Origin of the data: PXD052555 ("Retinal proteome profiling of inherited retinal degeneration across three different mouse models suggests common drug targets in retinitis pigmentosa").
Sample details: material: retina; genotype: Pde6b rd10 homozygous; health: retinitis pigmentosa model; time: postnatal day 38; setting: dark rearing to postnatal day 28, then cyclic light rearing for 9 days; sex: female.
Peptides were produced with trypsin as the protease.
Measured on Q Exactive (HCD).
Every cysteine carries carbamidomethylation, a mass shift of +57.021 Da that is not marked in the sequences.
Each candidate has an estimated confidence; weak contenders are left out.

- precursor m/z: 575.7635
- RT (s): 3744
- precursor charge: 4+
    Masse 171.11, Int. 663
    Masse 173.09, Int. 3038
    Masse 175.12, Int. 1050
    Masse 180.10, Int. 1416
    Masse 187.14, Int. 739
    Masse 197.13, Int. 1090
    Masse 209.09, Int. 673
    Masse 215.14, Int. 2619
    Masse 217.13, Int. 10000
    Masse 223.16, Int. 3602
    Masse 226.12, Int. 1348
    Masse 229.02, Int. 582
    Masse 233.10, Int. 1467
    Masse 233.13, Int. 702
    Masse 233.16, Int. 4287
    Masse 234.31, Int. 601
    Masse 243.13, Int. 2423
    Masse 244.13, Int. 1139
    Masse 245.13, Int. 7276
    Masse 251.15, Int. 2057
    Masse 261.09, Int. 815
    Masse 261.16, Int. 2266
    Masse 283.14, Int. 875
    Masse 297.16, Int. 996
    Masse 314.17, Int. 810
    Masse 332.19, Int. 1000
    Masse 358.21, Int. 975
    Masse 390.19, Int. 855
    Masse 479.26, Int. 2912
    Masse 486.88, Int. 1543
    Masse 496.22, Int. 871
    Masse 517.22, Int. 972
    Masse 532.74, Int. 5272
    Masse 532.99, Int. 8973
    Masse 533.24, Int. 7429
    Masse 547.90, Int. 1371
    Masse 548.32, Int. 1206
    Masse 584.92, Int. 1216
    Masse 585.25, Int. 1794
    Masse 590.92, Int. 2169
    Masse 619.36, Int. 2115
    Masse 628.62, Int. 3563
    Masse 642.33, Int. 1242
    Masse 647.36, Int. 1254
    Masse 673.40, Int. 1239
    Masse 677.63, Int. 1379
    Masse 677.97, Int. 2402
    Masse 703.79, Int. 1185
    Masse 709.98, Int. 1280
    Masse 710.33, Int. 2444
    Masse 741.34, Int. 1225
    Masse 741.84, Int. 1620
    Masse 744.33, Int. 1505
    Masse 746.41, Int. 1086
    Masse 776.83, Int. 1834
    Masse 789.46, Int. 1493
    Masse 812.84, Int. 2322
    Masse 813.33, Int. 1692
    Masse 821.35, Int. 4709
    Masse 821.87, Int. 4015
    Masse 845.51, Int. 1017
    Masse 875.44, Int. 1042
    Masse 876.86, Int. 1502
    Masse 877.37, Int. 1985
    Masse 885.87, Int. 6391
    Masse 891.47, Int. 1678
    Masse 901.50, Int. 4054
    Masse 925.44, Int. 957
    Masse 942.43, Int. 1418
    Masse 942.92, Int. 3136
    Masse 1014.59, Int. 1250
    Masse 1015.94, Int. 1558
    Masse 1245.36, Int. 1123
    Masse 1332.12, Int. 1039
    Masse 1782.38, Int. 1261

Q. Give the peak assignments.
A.
y2 261.16
y3 332.19
y4 479.26
y5 642.33
y6++ 390.19
y13++ 741.34
y14++ 821.35
y14+++ 547.90
y15++ 885.87
y15+++ 590.92
y16++ 942.43
y16+++ 628.62
y17++ 1015.94
y17+++ 677.63
y18+++ 709.98
y18++++ 532.74
b2 173.09
y2-NH3 244.13
y14-NH3++ 812.84
y15-H2O++ 876.86
y15-NH3++ 877.37
int PFI 358.21
int YFAN 496.22
y18++++ isotope 532.99
y18++++ 2nd isotope 533.24

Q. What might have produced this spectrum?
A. ATPFIECNGGRGTCHYFANK, 99%